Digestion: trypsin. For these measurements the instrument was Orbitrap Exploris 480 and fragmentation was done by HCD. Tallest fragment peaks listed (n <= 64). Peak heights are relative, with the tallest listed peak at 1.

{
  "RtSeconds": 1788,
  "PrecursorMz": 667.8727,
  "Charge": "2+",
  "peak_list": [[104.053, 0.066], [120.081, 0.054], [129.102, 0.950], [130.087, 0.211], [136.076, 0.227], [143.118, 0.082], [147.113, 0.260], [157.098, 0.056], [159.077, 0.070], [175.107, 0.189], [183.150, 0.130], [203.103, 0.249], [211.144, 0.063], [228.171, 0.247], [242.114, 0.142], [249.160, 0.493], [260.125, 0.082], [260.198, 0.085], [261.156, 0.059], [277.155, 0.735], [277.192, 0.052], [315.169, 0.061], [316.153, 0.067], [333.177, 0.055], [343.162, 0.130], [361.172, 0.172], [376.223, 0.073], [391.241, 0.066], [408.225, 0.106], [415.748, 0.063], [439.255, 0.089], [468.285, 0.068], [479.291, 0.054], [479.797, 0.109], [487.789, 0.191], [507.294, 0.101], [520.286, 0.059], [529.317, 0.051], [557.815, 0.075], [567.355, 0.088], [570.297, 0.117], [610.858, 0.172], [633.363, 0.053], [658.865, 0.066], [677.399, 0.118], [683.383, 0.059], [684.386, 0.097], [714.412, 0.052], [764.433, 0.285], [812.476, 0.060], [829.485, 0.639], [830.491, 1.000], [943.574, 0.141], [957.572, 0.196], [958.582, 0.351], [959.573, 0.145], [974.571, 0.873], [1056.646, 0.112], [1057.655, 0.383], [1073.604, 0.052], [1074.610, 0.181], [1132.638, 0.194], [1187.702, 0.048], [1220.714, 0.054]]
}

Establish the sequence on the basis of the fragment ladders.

Precursor at m/z 667.8727 and 2+, hence neutral mass 1333.731 Da.

Series: y; read from: C-terminus; start: water plus a proton (19.018):
y1 147.113: +128.095 = K
y2 261.156: +114.043 = N
y3 408.225: +147.069 = F
y4 507.294: +99.069 = V
y6 677.399: +170.105 = a mass that would fit A + V, or G + L/I
y7 764.433: +87.034 = S
y9 974.571: +210.138 = a mass that would fit L/I + P
y11 1132.638: +158.067 = a mass that would fit A + S, or G + T
MH+ minus the last y ion: 202.10 = possibly T + T

b ladder as read from the N-terminus, with a proton (1.007) as the base:
b2 203.103: +202.096 = a mass that would fit A + M, or C + V, or T + T
b3 260.125: +57.022 = G
b4 361.172: +101.047 = T

These singly charged ions give only part of the sequence: (202.096 Da)GT(210.138 Da)S(170.105 Da)VFNK.

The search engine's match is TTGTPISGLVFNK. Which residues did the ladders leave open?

202.096 = TT (calculated 202.095)
210.138 = PI (calculated 210.137)
170.105 = GL (calculated 170.106)
Total: 1333.724 Da calculated, 1333.731 Da from the precursor.

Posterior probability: 0.99
Interpreted peaks:
129.102 → y1-18
974.571 → y9
764.433 → y7
147.113 → y1
203.103 → b2
130.087 → y1-17
1132.638 → y11
487.789 → y9^2+
175.107 → a2
361.172 → b4
242.114 → b3-18
343.162 → b4-18
677.399 → y6
408.225 → y3
507.294 → y4
567.355 → PISGLV internal
260.125 → b3
557.815 → y11-18^2+
468.285 → PISGL internal
658.865 → precursor-18^2+
261.156 → y2
333.177 → a4
120.081 → immonium F
Probably co-isolated: IYVKPVLEMIK [z=2] - y2 260.198, b2 277.155, b3 376.223, y3 391.241, y5 633.363, y7 829.485, y9 1056.646, b9 1073.604